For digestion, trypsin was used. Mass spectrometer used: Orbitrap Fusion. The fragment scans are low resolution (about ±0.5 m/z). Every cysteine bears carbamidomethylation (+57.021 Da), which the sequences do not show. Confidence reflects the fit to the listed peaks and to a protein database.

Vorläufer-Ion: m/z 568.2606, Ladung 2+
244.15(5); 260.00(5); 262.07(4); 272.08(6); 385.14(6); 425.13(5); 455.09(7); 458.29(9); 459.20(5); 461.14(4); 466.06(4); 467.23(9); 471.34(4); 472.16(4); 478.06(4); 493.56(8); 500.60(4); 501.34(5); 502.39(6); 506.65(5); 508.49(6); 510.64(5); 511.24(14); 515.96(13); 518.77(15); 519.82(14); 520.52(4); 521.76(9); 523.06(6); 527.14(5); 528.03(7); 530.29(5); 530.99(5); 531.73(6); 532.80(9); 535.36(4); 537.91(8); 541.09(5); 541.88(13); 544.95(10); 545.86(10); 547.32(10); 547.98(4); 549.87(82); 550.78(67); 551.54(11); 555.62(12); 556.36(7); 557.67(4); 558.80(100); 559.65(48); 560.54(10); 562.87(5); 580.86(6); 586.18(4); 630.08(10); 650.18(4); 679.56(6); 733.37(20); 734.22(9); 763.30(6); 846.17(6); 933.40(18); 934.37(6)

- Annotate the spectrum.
  m/z 733.37: y6
m/z 933.40: y8 +SI
m/z 467.23: y8(2+)
m/z 244.15: y2-H2O
m/z 272.08: b3-H2O
m/z 385.14: b4-H2O
m/z 558.80: precursor-H2O(2+)
m/z 734.22: y6+i
m/z 934.37: y8+i

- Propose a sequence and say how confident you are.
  {"DSSINDEIDK": "99%"}

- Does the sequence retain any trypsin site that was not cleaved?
  There are none.